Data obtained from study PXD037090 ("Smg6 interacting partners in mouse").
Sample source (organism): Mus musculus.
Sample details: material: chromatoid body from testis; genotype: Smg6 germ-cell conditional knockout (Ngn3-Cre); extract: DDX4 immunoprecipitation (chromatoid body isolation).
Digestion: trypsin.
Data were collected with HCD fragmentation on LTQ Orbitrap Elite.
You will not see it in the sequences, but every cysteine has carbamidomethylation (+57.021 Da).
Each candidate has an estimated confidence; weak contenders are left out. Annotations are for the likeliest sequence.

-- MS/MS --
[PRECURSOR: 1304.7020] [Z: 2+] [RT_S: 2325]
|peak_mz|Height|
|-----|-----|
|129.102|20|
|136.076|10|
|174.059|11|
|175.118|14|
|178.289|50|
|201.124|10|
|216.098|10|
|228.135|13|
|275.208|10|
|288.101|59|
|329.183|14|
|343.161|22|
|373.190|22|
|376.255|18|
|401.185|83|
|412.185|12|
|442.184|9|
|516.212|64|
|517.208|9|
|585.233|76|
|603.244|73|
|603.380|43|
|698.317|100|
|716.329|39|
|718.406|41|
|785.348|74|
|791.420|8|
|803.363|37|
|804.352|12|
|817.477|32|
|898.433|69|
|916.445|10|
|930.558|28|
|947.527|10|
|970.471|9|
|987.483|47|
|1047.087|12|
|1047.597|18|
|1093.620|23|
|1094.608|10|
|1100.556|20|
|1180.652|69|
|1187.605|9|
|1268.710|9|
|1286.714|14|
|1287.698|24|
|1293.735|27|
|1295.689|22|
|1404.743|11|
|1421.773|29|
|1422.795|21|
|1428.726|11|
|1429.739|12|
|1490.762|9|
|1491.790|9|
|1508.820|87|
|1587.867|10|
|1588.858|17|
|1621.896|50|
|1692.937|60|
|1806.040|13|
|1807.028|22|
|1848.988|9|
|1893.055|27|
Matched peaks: y2 275.208, y3 376.255, y5 603.380, y6 718.406, y7 817.477, y8 930.558, y9 1093.620, y10 1180.652, y11 1293.735, y12 1421.773, y13 1508.820, y14 1621.896, y15 1692.937, y16 1806.040, y17 1893.055, y19++ 1047.087, b1 174.059, b2 288.101, b3 401.185, b4 516.212, b5 603.244, b6 716.329, b7 803.363, b8 916.445, b9 987.483, b10 1100.556, b11 1187.605, b13 1428.726, y1-H2O 129.102, y13-NH3 1491.790, b5-H2O 585.233, b6-H2O 698.317, b7-H2O 785.348, b8-H2O 898.433, a3 373.190, p-H2O++ 1295.689, internal SL 201.124, internal SQ 216.098, internal NL 228.135, internal LSQ 329.183, internal NLD 343.161, imm(Y) 136.076, y19++ isotope 1047.597, b13 isotope 1429.739, y16 isotope 1807.028
Top hit: (+42.01)-MNLDSLSLALSQISYLVDNLTKK (very strong)
PTMs: acetylation on the N-terminus
Theoretical neutral mass: 2607.3830 Da
Mass error: +2.5 ppm
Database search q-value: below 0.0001
Protein: CCR4-NOT transcription complex subunit 1 (Cnot1, Q6ZQ08)
Order not fixed by the main ion series: N19-L20